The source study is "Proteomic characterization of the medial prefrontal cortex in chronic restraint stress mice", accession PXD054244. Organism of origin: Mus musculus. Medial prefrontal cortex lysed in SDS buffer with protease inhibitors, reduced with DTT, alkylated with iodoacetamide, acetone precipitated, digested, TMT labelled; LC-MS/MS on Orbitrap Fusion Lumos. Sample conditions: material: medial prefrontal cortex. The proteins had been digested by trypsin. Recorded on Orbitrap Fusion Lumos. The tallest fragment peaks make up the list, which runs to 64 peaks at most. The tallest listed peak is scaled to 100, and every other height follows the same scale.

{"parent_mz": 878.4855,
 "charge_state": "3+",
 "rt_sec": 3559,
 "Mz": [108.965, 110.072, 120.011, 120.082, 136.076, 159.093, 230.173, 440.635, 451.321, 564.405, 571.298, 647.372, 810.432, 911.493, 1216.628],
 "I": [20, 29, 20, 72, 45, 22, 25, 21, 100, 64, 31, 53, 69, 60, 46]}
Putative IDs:
1) [+304.2071]-NVEYTFTGIYTFESLIK[+304.2071] - 90%
PTMs: a TMTpro tag on the N-terminus and a TMTpro tag on K17
Molecular formula: C112[13C]14H191N21[15N]4O35
Theoretical neutral mass: 2632.4286 Da
Precursor error: +2.3 ppm
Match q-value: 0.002
Observed mass: 2632.435 Da
Order taken from the database: N1-E3, F6-G8, I9-L15
Identified fragments: imm F 120.082; imm Y 136.076; y1 451.321; y2 564.405; b3 647.372; b4 810.432; b5 911.493; b8 1216.628